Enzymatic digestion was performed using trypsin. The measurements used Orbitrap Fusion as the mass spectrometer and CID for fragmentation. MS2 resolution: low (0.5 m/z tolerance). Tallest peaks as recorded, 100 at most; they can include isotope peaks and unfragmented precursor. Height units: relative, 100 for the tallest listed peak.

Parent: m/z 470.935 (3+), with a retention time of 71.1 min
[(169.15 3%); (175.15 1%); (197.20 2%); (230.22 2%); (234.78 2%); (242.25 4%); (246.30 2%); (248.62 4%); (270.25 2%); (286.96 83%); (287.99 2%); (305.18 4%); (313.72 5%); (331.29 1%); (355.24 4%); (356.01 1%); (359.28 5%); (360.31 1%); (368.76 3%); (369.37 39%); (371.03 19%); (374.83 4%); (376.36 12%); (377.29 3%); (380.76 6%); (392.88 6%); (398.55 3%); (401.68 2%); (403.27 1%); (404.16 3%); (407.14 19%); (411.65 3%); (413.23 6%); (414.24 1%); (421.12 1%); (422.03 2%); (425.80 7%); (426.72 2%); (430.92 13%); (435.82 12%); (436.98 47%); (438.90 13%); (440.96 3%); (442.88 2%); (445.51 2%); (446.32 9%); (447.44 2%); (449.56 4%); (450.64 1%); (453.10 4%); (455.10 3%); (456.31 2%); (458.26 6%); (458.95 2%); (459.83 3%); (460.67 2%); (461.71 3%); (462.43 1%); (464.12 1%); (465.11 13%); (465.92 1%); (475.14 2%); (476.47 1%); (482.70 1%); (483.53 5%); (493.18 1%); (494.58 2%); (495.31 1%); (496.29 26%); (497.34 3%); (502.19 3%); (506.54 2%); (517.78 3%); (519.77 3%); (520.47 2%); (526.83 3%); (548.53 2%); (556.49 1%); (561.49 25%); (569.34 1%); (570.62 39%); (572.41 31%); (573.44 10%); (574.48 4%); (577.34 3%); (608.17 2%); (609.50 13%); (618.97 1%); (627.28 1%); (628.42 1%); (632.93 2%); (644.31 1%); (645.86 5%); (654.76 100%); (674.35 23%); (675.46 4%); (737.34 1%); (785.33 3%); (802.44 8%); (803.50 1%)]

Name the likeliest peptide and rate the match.
(+229.16)-EHLQLDSLAR [0.99]

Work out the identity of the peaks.
369.37: b4++, 496.29: b2, 674.35: y6, 465.11: parent-H2O+++, 609.50: b3, 446.32: y4, 802.44: y7, 425.80: b5++, 458.26: y8++, 675.46: y6 isotope, 497.34: b2 isotope, 447.44: y4 isotope, 803.50: y7 isotope

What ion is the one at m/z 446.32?
m/z 446.32: y4, the last 4 residues (SLAR), charge 1+.

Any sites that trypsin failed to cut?
No missed cleavages.

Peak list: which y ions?
y4, y6, y7 and y8.

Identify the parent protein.
ADP-ribosylation factor 1 (PAPYR_8607, A0ABQ8UHD4), residues 151 to 160.